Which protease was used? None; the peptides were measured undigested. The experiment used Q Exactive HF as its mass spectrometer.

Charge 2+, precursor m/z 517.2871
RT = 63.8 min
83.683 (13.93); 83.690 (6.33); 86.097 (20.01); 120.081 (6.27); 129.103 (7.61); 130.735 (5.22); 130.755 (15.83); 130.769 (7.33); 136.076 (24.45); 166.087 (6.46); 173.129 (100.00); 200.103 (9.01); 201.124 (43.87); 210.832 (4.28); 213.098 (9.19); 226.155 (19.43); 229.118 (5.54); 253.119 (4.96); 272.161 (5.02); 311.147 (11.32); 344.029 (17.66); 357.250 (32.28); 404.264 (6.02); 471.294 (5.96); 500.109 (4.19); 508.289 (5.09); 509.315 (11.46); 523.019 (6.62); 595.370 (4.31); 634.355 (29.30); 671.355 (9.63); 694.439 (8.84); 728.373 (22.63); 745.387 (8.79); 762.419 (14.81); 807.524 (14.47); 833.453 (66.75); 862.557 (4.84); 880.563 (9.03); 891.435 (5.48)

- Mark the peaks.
  imm. L/I 86.097 | imm. Y 136.076 | a2 173.129 | int(AQ) 200.103 | b2 201.124 | int(PK) 226.155 | b3 272.161 | y3 357.250 | y4 471.294 | y5 634.355 | y6-NH3 745.387 | y6 762.419 | y7 833.453

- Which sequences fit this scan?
  * SLAQYNPKL	99%

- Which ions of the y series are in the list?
  y3, y4, y5, y6 and y7.

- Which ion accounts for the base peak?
  What appears at m/z 173.129 is a2, namely the first 2 residues (SL), charge 1+, minus CO.

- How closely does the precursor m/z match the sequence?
  Error -0.7 ppm vs. calculated m/z 517.2875.

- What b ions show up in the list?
  b2 and b3.